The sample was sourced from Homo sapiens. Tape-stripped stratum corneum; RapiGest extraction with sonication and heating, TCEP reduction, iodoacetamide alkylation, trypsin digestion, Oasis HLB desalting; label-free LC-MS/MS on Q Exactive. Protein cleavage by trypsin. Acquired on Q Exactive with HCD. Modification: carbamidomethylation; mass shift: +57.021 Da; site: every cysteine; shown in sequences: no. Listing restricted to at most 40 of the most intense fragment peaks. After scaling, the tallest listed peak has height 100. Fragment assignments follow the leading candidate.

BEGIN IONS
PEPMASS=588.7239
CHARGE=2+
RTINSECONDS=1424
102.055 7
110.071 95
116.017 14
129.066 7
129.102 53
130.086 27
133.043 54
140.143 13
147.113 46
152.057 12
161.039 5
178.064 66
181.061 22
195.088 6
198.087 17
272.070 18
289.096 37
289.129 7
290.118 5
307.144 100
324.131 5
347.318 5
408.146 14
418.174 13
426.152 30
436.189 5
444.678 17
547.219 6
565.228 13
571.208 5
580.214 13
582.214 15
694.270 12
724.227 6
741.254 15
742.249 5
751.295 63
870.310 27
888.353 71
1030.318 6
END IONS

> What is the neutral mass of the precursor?
1175.433 Da, obtained as 2 × (m/z − 1.00728).

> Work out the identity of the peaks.
  147.113 y1 +K
  307.144 y2 +C
  436.189 y3 +E
  565.228 y4 +E
  694.270 y5 +E
  751.295 y6 +G
  888.353 y7 +H
  444.678 y7(2+)
  289.096 b2 +CQ
  426.152 b3 +H
  741.254 b6 +GEE
  870.310 b7 +E
  1030.318 b8 +C
  129.102 y1-H2O
  130.086 y1-NH3
  290.118 y2-NH3
  418.174 y3-H2O
  547.219 y4-H2O
  272.070 b2-NH3
  408.146 b3-H2O
  724.227 b6-NH3
  133.043 a1
  580.214 precursor-NH3(2+)
  195.088 int(HG)
  324.131 int(HGE)
  102.055 immonium E
  110.071 immonium H

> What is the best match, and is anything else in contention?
{"CQHGEEECK": "99%"}

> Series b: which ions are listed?
b2, b3, b6, b7 and b8.